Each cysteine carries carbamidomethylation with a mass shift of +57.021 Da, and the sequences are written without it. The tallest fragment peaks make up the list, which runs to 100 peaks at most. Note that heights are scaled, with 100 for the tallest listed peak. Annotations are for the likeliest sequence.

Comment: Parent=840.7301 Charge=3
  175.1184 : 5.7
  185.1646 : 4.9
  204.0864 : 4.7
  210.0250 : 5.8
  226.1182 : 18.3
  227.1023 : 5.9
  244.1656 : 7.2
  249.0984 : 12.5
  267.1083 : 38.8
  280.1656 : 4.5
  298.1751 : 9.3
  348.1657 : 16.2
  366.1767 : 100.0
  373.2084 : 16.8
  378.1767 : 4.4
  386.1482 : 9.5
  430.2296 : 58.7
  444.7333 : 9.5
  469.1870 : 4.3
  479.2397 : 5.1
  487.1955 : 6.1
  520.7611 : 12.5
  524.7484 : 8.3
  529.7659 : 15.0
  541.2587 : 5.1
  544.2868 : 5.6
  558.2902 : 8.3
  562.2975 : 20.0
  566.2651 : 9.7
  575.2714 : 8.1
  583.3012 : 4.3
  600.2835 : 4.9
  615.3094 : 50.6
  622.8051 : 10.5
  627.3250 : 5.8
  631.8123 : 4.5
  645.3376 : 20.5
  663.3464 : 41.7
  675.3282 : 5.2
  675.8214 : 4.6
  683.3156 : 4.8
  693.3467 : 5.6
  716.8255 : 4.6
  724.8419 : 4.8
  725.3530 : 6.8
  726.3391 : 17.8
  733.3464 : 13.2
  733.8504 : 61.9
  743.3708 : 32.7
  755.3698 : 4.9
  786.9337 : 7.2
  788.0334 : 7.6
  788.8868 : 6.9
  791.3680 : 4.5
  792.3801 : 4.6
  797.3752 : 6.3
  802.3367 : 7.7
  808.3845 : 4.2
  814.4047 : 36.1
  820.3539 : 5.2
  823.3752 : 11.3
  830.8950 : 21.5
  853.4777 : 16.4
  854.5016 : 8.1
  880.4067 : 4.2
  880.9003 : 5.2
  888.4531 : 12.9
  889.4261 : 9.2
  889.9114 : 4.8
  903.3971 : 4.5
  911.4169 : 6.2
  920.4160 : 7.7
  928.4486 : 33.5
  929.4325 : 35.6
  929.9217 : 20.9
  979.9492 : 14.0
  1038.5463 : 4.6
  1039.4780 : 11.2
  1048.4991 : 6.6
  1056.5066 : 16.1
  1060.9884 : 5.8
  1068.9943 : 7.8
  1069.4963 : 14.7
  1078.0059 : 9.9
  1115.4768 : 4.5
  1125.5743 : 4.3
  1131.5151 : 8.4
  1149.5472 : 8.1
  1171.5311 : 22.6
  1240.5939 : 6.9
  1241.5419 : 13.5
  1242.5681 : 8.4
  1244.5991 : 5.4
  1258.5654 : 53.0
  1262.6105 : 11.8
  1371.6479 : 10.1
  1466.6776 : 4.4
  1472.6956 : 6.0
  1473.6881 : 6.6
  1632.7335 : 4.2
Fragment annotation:
373.2084 → y3 +PEK
430.2296 → y4 +G
558.2902 → y5 +Q
615.3094 → y6 +G
743.3708 → y7 +Q
814.4047 → y8 +A
928.4486 → y9 +N
1056.5066 → y10 +Q
1171.5311 → y11 +D
1258.5654 → y12 +S
1371.6479 → y13 +L
1472.6956 → y14 +T
1632.7335 → y15 +C
880.9003 → y16(2+) +Q
929.4325 → y17(2+) +P
979.9492 → y18(2+) +T
1078.0059 → y20(2+) +PV
267.1083 → b2 +EH
366.1767 → b3 +V
562.2975 → b5 +PV
663.3464 → b6 +T
888.4531 → b8 +PQ
444.7333 → b8(2+)
1048.4991 → b9 +C
524.7484 → b9(2+)
1149.5472 → b10 +T
575.2714 → b10(2+)
1262.6105 → b11 +L
631.8123 → b11(2+)
675.3282 → b12(2+) +S
541.2587 → y5-NH3
725.3530 → y7-H2O
726.3391 → y7-NH3
797.3752 → y8-NH3
911.4169 → y9-NH3
1039.4780 → y10-NH3
1241.5419 → y12-NH3
920.4160 → y17-H2O(2+)
1068.9943 → y20-H2O(2+)
1069.4963 → y20-NH3(2+)
249.0984 → b2-H2O
348.1657 → b3-H2O
544.2868 → b5-H2O
645.3376 → b6-H2O
1131.5151 → b10-H2O
566.2651 → b10-H2O(2+)
1244.5991 → b11-H2O
622.8051 → b11-H2O(2+)
880.4067 → b16-H2O(2+)
226.1182 → PQ internal
227.1023 → PE internal
280.1656 → PVT-H2O internal
298.1751 → PVT internal
386.1482 → PQC internal
487.1955 → TPQC internal
600.2835 → PQCTL internal
683.3156 → PVTPQC internal
1473.6881 → y14 13C
Candidates:
1. EHVPVTPQCTLSDQNAQGQGPEK - 99%
Mods: only the fixed ones; Molecular formula: C104H166N32O39S; Mass error: -1.0 ppm; Explained intensity: 72%; Source protein: Tyrosine-protein phosphatase non-receptor type 13 (PTPN13, Q12923); Position in protein: 1459-1481; Organism: Homo sapiens; Residues whose order the peaks leave open: E1-H2, P4-V5, P21-K23

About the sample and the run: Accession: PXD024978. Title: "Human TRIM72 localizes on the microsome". Species of origin: Homo sapiens. Streptactin affinity purification of 2xStrep-TRIM72 from HEK293T, Superose 6 SEC; microvesicle fraction lysed in SDS, FASP trypsin digest; nano-LC C18 Q Exactive top10 DDA; SEQUEST search of human UniProt. Sample conditions: strain: HEK293T; material: TRIM72-bound microvesicle fraction (size exclusion chromatography); genotype: overexpression of 2xStrep-tagged human TRIM72; time: 48 h after transfection; extract: streptactin affinity purification and size exclusion fraction, FASP digest. Enzyme used for proteolysis: trypsin. Spectra from Q Exactive, fragmentation method HCD.